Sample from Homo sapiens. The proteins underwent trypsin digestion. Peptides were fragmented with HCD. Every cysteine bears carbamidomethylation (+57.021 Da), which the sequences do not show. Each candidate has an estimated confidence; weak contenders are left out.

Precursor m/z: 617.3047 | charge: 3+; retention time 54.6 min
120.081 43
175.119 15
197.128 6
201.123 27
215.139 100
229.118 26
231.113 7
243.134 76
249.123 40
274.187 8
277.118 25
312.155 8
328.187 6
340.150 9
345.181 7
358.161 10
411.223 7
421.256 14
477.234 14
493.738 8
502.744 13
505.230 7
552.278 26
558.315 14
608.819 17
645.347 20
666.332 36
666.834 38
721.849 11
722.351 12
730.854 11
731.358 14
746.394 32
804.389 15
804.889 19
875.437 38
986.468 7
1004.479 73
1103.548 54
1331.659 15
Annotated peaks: 175.119 is y1; 274.187 is y2; 421.256 is y3; 558.315 is y4; 645.347 is y5; 746.394 is y6; 875.437 is y7; 1004.479 is y8; 502.744 is y8++; 1103.548 is y9; 552.278 is y9++; 608.819 is y10++; 1331.659 is y11; 666.332 is y11++; 730.854 is y12++; 804.389 is y13++; 243.134 is b2; 986.468 is y8-H2O; 493.738 is y8-H2O++; 721.849 is y12-H2O++; 215.139 is a2; 201.123 is int. N[+0.9840]L-CO; 229.118 is int. N[+0.9840]L; 249.123 is int. EF-CO; 277.118 is int. EF; 328.187 is int. N[+0.9840]LV; 340.150 is int. EN[+0.9840]L-H2O; 358.161 is int. EN[+0.9840]L; 505.230 is int. FEN[+0.9840]L; 120.081 is imm(F); 666.834 is y11++ M+1; 722.351 is y12-H2O++ M+1; 731.358 is y12++ M+1; 804.889 is y13++ M+1
Plausible peptides:
* LEFEN[+0.9840]LVEETSHFVR (very strong)
Modifications: deamidation on N5; Formula: C83H124N20O28; Calculated monoisotopic mass: 1848.8894 Da; Precursor mass error: +1.6 ppm; Explained intensity: 95%; Organism: Homo sapiens; Observed mass: 1848.892 Da; Order not fixed by the main ion series: L1-E2